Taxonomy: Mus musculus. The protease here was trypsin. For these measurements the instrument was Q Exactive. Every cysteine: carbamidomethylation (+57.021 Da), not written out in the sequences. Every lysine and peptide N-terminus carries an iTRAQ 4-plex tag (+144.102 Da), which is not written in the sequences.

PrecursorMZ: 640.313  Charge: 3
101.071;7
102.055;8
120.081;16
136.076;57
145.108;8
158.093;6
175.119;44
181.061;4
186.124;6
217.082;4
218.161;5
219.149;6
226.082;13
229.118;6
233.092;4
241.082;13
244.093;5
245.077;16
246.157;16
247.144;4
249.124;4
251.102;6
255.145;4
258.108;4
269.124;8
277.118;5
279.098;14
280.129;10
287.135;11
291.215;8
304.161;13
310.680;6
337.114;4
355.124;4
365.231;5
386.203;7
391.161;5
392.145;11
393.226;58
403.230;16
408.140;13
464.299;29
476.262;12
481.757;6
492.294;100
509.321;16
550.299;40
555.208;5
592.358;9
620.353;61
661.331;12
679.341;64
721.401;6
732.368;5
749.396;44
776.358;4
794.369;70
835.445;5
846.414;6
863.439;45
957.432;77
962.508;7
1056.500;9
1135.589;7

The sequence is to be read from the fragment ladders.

The precursor ion (m/z 640.313, charge 3+) has a neutral mass of 1917.917 Da.

Reading from the C-terminal end, the y series starts at water plus a proton (19.018):
y1 175.119: +156.101 = R
y2 304.161: +129.042 = E
y3 403.230: +99.069 = V
y4 550.299: +147.069 = F
y5 679.341: +129.042 = E
y6 794.369: +115.028 = D
y7 957.432: +163.063 = Y
y8 1056.500: +99.068 = V
From the last y ion to the whole peptide (MH+): 862.42 = residues not identified by this step

b ladder from the N-terminus, baseline proton = 1.007:
b1 246.157: +245.150 = T with the terminal +144.10
b2 393.226: +147.069 = F
b3 492.294: +99.068 = V
b4 620.353: +128.059 = Q
b5 749.396: +129.043 = E
b6 863.439: +114.043 = N
b7 962.508: +99.069 = V

The matched peptide reads TFVQENVYDEFVER and has a calculated mass of 1917.923 Da.

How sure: 0.99
Fragment assignments:
| m/z | ion |
|---|---|
| 101.07 | imm(Q) |
| 102.06 | imm(E) |
| 120.08 | imm(F) |
| 136.08 | imm(Y) |
| 145.11 | whole tag |
| 158.09 | y1-NH3 |
| 175.12 | y1 |
| 217.08 | int. DE-CO |
| 218.16 | a1 |
| 219.15 | int. FV-CO |
| 226.08 | int. EN-H2O |
| 229.12 | int. VE |
| 244.09 | int. EN |
| 245.08 | int. DE |
| 246.16 | b1 |
| 247.14 | int. FV |
| 249.12 | int. EF-CO |
| 251.10 | int. YD-CO |
| 258.11 | int. QE |
| 277.12 | int. EF |
| 279.10 | int. YD |
| 287.14 | y2-NH3 |
| 304.16 | y2 |
| 365.23 | a2 |
| 386.20 | y3-NH3 |
| 392.15 | int. DEF |
| 393.23 | b2 |
| 403.23 | y3 |
| 408.14 | int. YDE |
| 464.30 | a3 |
| 492.29 | b3 |
| 550.30 | y4 |
| 555.21 | int. YDEF |
| 592.36 | a4 |
| 620.35 | b4 |
| 661.33 | y5-H2O |
| 679.34 | y5 |
| 721.40 | a5 |
| 732.37 | b5-NH3 |
| 749.40 | b5 |
| 776.36 | y6-H2O |
| 794.37 | y6 |
| 835.45 | a6 |
| 846.41 | b6-NH3 |
| 863.44 | b6 |
| 957.43 | y7 |
| 962.51 | b7 |
| 1056.50 | y8 |